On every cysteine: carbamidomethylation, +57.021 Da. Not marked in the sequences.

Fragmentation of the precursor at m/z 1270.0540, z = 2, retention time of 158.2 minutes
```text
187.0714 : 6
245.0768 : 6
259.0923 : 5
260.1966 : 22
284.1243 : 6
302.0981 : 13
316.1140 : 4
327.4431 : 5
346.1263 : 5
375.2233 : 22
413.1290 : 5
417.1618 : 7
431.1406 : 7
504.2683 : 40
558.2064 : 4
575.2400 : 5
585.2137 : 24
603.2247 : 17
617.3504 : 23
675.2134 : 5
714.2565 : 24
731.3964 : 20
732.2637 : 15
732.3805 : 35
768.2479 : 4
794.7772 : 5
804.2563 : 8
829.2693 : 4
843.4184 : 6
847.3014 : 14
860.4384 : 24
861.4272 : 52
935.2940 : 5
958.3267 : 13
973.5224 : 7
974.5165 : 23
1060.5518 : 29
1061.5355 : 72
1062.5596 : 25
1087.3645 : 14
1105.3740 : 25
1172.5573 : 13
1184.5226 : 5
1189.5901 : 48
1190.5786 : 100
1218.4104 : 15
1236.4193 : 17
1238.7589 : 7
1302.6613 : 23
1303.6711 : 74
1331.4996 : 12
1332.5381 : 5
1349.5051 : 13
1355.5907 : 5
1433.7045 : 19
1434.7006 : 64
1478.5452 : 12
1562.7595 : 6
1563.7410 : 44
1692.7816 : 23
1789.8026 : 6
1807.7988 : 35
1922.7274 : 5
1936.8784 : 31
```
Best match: ATEDGEEDEEMIESIEN(+0.98)LEDLK
Conf.: secure
Alternative assignments: none close
Modifications: deamidation on N17
Precursor mass error: +9.6 ppm
Matched intensity: 78%
Cleavages seen: 16 of 21
Measured neutral mass: 2538.093 Da
Residues the ladder does not order: A1-D4, G5-E6, L21-K22
Interpreted peaks:
```text
187.0714 : 6 internal-GE
245.0768 : 6 internal-ED
259.0923 : 5 internal-EE
260.1966 : 22 y_2
284.1243 : 6 b_3-H2O
302.0981 : 13 internal-EDG
316.1140 : 4 internal-GEE
327.4431 : 5 ?
346.1263 : 5 internal-TED
375.2233 : 22 y_3
413.1290 : 5 ?
417.1618 : 7 b_4
431.1406 : 7 internal-EDGE
504.2683 : 40 y_4
558.2064 : 4 ?
575.2400 : 5 ?
585.2137 : 24 b_6-H2O
603.2247 : 17 b_6
617.3504 : 23 y_5
675.2134 : 5 ?
714.2565 : 24 b_7-H2O
731.3964 : 20 ?
732.2637 : 15 b_7
732.3805 : 35 y_6
768.2479 : 4 ?
794.7772 : 5 ?
804.2563 : 8 ?
829.2693 : 4 ?
843.4184 : 6 y_7-H2O
847.3014 : 14 b_8
860.4384 : 24 ?
861.4272 : 52 y_7
935.2940 : 5 ?
958.3267 : 13 b_9-H2O
973.5224 : 7 ?
974.5165 : 23 y_8
1060.5518 : 29 ?
1061.5355 : 72 y_9
1062.5596 : 25 ?
1087.3645 : 14 b_10-H2O
1105.3740 : 25 b_10
1172.5573 : 13 y_10-H2O
1184.5226 : 5 ?
1189.5901 : 48 ?
1190.5786 : 100 y_10
1218.4104 : 15 b_11-H2O
1236.4193 : 17 b_11
1238.7589 : 7 ?
1302.6613 : 23 ?
1303.6711 : 74 y_11
1331.4996 : 12 b_12-H2O
1332.5381 : 5 ?
1349.5051 : 13 b_12
1355.5907 : 5 ?
1433.7045 : 19 ?
1434.7006 : 64 y_12
1478.5452 : 12 b_13
1562.7595 : 6 ?
1563.7410 : 44 y_13
1692.7816 : 23 y_14
1789.8026 : 6 y_15-H2O
1807.7988 : 35 y_15
1922.7274 : 5 b_17
1936.8784 : 31 y_16
```

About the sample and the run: Origin (species): Homo sapiens. Experimental condition: run type: fraction series; material: cell lysate tryptic digest; method: 2D SCX-RP UHPLC-MS/MS, long gradients; fraction: SCX 5 mM salt step. Cleaved with trypsin. Note that fragmentation was by HCD.